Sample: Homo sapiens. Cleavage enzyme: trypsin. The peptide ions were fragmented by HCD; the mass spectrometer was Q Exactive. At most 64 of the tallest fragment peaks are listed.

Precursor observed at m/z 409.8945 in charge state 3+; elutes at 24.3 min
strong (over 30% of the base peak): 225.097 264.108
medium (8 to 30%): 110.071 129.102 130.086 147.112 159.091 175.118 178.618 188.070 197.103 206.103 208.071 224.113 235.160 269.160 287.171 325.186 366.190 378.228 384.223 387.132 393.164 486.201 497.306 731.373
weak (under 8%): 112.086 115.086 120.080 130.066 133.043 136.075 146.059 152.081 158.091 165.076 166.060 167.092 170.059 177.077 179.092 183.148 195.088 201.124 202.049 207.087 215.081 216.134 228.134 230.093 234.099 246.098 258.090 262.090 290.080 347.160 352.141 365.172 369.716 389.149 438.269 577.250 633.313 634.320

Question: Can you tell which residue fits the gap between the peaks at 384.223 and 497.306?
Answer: Between the peaks lies a gap of 113.083, matching leucine or isoleucine (L/I), for which the residue mass is 113.084.

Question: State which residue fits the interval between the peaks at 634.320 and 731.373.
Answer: Gap of 97.053 observed, consistent with residue mass 97.053 for proline (P).

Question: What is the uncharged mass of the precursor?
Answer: 1226.662 Da; that is (m/z − 1.00728) times 3.

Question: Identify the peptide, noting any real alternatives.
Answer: SKAPIPC(cam)EVVK
Confidence in the match: 0.99
Other contenders: none in contention

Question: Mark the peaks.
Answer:
- 129.102: y1-H2O
- 130.086: y1-NH3
- 133.043: immonium C(cam)
- 147.112: y1
- 216.134: b2
- 269.160: b3-H2O
- 287.171: b3
- 366.190: y6++
- 384.223: b4
- 387.132: int(PC(cam)E)
- 389.149: int(C(cam)EV)
- 486.201: int(PC(cam)EV)
- 497.306: b5
- 634.320: y5
- 731.373: y6